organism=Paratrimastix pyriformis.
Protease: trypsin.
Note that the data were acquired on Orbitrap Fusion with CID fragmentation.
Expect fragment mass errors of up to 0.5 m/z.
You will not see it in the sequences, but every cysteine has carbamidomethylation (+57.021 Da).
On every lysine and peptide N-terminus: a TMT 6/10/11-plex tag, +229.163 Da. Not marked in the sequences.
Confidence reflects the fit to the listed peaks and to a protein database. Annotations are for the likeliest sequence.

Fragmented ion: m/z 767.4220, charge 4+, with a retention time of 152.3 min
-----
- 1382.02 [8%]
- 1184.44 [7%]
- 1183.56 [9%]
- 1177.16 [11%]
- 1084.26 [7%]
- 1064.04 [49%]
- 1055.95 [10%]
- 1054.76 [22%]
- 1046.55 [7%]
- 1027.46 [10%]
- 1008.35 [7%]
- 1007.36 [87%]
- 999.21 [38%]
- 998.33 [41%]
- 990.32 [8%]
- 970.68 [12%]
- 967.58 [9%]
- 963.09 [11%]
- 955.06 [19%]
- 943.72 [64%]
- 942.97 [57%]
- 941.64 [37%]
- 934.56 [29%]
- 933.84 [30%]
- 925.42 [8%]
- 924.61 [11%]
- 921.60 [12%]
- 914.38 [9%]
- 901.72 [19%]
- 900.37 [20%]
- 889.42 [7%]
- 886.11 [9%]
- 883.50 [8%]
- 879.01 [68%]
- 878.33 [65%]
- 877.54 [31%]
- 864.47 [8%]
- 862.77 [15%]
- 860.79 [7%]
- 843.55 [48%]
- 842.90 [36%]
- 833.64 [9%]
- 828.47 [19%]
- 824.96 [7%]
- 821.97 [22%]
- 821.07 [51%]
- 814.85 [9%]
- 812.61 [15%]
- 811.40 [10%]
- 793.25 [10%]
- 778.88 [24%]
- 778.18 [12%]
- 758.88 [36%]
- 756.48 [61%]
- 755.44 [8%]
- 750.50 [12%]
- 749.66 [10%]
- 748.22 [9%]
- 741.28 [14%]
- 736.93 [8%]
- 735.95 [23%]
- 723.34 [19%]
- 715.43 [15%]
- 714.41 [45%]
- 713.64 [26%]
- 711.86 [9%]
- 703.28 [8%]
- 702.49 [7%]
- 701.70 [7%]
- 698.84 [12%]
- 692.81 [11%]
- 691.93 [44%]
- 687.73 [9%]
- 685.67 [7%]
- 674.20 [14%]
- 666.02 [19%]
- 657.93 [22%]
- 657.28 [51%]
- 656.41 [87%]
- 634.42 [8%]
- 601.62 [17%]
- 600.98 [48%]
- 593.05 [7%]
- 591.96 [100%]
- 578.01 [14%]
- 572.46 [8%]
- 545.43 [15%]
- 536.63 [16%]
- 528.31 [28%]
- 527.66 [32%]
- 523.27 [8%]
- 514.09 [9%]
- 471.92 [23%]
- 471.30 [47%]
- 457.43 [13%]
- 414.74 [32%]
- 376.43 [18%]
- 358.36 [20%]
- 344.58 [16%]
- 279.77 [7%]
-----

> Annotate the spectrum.
m/z 358.36: b4²⁺ or a1
m/z 414.74: b5²⁺
m/z 457.43: b2
m/z 471.30: b6²⁺ or y4-NH3
m/z 528.31: y5-NH3 or b7²⁺
m/z 545.43: y5
m/z 572.46: y10²⁺
m/z 591.96: b8²⁺
m/z 600.98: y11²⁺
m/z 674.20: y6
m/z 691.93: b10²⁺
m/z 723.34: b17³⁺
m/z 756.48: b11²⁺
m/z 778.88: y14²⁺ or y21-H2O³⁺
m/z 811.40: b5-NH3
m/z 821.07: b12²⁺
m/z 828.47: b5
m/z 842.90: y15²⁺
m/z 860.79: b21³⁺
m/z 877.54: b13²⁺
m/z 878.33: y16²⁺
m/z 883.50: y8-NH3
m/z 900.37: y8
m/z 924.61: b6-NH3
m/z 925.42: b6-NH3+i
m/z 941.64: b6
m/z 942.97: y17²⁺
m/z 1007.36: y18²⁺
m/z 1054.76: b7 or y19-H2O²⁺
m/z 1064.04: y19²⁺
m/z 1084.26: b17²⁺
m/z 1183.56: y11-NH3
m/z 1184.44: y11-NH3+i

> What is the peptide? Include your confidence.
#1 RAEELLLQEAEELIGSRPEEGLSLR (firm, 99%)

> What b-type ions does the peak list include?
b2, b5, b6, b8, b10, b11, b12, b13, b17 and b21.

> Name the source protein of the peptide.
Uncharacterized protein (PAPYR_113, A0ABQ8V1E3), residues 945 to 969.

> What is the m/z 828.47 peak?
The peak at m/z 828.47 comes from b5, that is, the first 5 residues (RAEEL), charge 1+.

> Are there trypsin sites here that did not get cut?
1, C-terminal to R1.